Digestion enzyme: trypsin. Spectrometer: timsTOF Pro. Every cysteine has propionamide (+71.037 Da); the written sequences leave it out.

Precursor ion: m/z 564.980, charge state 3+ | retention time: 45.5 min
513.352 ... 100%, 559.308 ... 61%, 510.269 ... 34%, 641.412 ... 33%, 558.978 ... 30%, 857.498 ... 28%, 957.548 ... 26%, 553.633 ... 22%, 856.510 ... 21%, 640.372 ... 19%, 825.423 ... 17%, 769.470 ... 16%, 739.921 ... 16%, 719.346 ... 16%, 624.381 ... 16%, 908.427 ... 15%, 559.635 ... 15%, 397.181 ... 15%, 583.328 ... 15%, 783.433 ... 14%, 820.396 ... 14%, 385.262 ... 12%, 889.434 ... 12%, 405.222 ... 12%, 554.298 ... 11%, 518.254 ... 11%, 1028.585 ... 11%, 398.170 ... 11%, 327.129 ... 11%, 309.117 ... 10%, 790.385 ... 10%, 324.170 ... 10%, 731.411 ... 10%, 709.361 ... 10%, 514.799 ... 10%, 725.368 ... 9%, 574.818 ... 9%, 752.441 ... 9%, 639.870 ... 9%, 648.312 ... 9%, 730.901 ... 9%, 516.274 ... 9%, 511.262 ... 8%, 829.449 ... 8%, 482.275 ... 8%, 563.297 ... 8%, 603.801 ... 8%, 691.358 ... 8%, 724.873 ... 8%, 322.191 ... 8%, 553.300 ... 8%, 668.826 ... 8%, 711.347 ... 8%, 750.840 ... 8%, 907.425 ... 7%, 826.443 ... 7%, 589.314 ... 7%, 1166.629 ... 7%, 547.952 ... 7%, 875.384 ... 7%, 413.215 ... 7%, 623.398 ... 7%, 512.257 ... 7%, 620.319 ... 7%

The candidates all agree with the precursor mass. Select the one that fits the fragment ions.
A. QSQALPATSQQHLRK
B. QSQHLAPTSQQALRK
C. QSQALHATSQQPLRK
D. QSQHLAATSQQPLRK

C, sequence QSQALHATSQQPLRK. Matches among the b and y ions: 2 for A, 3 for B, 9 for C and 7 for D.

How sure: confident
Peaks accounted for:
m/z 513.352: y4
m/z 641.412: y5 +Q
m/z 769.470: y6 +Q
m/z 856.510: y7 +S
m/z 957.548: y8 +T
m/z 1028.585: y9 +A
m/z 514.799: y9 2+
m/z 583.328: y10 2+ +H
m/z 639.870: y11 2+ +L
m/z 624.381: y5-NH3
m/z 752.441: y6-NH3
m/z 574.818: y10-NH3 2+
m/z 730.901: y13-NH3 2+
m/z 327.129: b3-NH3
m/z 397.181: b4-H2O
m/z 398.170: b4-NH3
m/z 510.269: b5-H2O
m/z 648.312: b6-NH3
m/z 324.170: b6-H2O 2+
m/z 719.346: b7-NH3
m/z 820.396: b8-NH3
m/z 907.425: b9-NH3
m/z 518.254: b10-NH3 2+
m/z 558.978: parent-H2O 3+
m/z 559.308: parent-NH3 3+
m/z 322.191: internal ALH